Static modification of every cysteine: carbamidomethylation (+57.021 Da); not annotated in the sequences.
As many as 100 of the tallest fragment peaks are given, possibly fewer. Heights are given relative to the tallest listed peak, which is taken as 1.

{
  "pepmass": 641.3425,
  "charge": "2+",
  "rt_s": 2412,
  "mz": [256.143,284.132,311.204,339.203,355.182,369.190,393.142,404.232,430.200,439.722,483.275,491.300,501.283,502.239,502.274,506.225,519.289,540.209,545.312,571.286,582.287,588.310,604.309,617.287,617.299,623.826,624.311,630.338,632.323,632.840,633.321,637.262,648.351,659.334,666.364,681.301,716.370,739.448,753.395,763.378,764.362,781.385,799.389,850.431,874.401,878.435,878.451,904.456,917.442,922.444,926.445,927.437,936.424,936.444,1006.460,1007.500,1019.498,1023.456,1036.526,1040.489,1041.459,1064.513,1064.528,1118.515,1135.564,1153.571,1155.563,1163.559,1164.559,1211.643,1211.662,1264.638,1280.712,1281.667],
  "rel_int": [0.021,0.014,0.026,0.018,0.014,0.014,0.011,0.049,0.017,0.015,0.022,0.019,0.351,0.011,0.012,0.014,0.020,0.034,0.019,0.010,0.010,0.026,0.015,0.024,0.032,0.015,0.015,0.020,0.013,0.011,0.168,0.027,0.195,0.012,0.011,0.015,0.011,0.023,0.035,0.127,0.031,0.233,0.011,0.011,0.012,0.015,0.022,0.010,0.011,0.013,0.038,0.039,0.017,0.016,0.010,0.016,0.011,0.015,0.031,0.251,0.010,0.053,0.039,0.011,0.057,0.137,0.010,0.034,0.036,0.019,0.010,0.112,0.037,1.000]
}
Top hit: KLNYDFPWAK
Conf.: 99%
Could also be: n/a
Chemical formula: C63H88N14O15
Monoisotopic mass: 1280.6554 Da
Backbone bonds with an ion: 9 of 9
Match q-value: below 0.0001
Observed mass: 1280.670 Da
Matched peaks: b3-NH3 at 339.203 | internal NYD at 393.142 | y3 at 404.232 | b7++ at 439.722 | y4-H2O at 483.275 | a4 at 491.300 | y4 at 501.283 | b4-NH3 at 502.274 | internal LNYD at 506.225 | b4 at 519.289 | internal NYDF at 540.209 | b5-NH3 at 617.299 | prec-H2O++ at 632.323 | y5 at 648.351 | a6 at 753.395 | y6 at 763.378 | b6-NH3 at 764.362 | b6 at 781.385 | b7 at 878.435 | y7 at 926.445 | y8-NH3 at 1023.456 | a8 at 1036.526 | y8 at 1040.489 | b8 at 1064.513 | b9-NH3 at 1118.515 | b9 at 1135.564 | y9 at 1153.571 | prec at 1281.667

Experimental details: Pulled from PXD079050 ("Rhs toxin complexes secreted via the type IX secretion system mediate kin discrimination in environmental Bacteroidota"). The sample was obtained from Chryseobacterium nematophagum. Sample conditions: material: culture supernatant (secreted proteins); time: overnight culture; extract: TCA precipitation. Proteolytic enzyme: trypsin. Spectra from timsTOF HT.